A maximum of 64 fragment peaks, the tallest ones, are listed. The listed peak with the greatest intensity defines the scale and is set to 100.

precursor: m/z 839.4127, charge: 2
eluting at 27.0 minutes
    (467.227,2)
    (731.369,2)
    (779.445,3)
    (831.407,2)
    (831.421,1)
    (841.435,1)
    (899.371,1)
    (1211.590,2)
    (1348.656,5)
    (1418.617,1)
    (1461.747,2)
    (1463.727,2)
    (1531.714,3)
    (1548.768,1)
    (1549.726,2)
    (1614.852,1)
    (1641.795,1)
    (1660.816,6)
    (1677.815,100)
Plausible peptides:
- ESIHSETDFRDTLK - 99%
Chemical formula: C71H112N20O27
Intensity explained: 88%
From protein: Phospho-sugar mutase (D1632_11660, A0A3M7L8J5)
Location: 542-555
Observed mass: 1676.811 Da
Ions assigned:
    (467.227,2) <b4>
    (731.369,2) <y12²⁺>
    (779.445,3) <y6>
    (831.407,2) <?>
    (831.421,1) <?>
    (841.435,1) <?>
    (899.371,1) <b8>
    (1211.590,2) <y10>
    (1348.656,5) <y11>
    (1418.617,1) <b12>
    (1461.747,2) <y12>
    (1463.727,2) <?>
    (1531.714,3) <b13>
    (1548.768,1) <y13>
    (1549.726,2) <?>
    (1614.852,1) <?>
    (1641.795,1) <?>
    (1660.816,6) <?>
    (1677.815,100) <prec>

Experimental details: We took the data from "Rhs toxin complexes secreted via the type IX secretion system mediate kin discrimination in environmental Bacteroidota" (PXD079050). Sample source (organism): Chryseobacterium nematophagum. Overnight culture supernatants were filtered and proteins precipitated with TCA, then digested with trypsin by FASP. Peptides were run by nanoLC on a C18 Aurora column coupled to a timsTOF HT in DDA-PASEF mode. The protease used was trypsin. The mass spectrometer was timsTOF HT.